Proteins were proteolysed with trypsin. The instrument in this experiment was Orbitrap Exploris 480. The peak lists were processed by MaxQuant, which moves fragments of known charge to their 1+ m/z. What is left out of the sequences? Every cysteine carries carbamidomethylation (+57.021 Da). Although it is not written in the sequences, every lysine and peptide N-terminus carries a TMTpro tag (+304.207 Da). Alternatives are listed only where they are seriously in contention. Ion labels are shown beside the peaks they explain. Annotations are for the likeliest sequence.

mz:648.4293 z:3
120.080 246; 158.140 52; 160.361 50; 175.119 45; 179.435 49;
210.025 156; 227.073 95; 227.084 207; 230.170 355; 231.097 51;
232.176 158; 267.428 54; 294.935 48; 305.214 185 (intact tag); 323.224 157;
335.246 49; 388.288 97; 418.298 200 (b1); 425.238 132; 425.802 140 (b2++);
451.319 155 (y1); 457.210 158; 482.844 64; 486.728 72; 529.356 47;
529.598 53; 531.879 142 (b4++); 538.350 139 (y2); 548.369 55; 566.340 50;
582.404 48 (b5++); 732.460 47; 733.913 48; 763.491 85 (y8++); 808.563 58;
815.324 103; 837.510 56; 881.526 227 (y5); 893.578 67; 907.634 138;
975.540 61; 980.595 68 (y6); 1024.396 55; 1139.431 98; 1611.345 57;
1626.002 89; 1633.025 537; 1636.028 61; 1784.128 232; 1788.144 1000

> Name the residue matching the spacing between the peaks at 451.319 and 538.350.
The residue matching the gap of 87.031 is serine (S), residue mass 87.032.

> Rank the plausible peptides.
IKLVTELSK
Match probability: 0.99

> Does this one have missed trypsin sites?
1 in total, after K2.

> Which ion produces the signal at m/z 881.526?
Ion y5 is the peak at m/z 881.526: the last 5 residues (TELSK), charge 1+.

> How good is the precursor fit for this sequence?
m/z calculated: 648.4289. Resulting error: +0.6 ppm.

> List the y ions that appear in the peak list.
y1, y2, y5, y6 and y8.